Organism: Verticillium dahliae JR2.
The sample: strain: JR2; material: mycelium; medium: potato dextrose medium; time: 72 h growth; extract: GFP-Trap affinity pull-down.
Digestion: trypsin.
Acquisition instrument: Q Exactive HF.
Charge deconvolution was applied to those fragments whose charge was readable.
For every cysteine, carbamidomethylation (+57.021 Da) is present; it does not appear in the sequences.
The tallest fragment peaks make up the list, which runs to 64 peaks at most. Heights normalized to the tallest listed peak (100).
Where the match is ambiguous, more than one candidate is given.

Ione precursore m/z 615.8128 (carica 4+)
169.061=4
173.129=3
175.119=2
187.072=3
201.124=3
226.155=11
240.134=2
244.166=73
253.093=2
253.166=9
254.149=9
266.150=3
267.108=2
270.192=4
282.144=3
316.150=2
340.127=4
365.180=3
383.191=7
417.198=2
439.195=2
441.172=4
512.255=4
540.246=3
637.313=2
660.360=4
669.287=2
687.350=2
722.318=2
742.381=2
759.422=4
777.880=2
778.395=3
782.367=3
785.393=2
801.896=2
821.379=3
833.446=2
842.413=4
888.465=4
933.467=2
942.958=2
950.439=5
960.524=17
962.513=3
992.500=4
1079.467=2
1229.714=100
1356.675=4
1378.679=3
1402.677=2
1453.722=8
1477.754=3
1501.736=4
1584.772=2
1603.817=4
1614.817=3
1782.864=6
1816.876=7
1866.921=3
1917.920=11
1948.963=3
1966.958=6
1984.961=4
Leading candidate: EGITSDHVEEKPLHEVTTVDPK
P(correct): 90%
Precursor error: +1.7 ppm
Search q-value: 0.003
Protein's organism: Verticillium dahliae
Measured neutral mass: 2459.222 Da
Residues the ladder does not order: E1-G2, I3-T4, S5-H14, T17-D20, P21-K22
Annotation: y2+ +PK = 244.166 | y6+ = 660.360 | y7+ +V = 759.422 | y8+ +E = 888.465 | y18+++ = 687.350 | b2+ +EG = 187.072 | y2-H2O+ = 226.155 | y14-H2O+ = 1603.817 | b2-H2O+ = 169.061 | b3-H2O+ = 282.144 | b4-H2O+ = 383.191 | b7-H2O+ = 722.318 | b8-H2O+ = 821.379 | b10-H2O+ = 1079.467 | b10-H2O++ = 540.246 | b14-H2O++ = 777.880 | b15-H2O++ = 842.413 | b16-H2O+ = 1782.864 | b17-NH3++ = 942.958 | b18-H2O+ = 1984.961 | internal TVD = 316.150 | internal SDH = 340.127 | internal ITSD = 417.198 | internal SDHV = 439.195 | internal TSDH = 441.172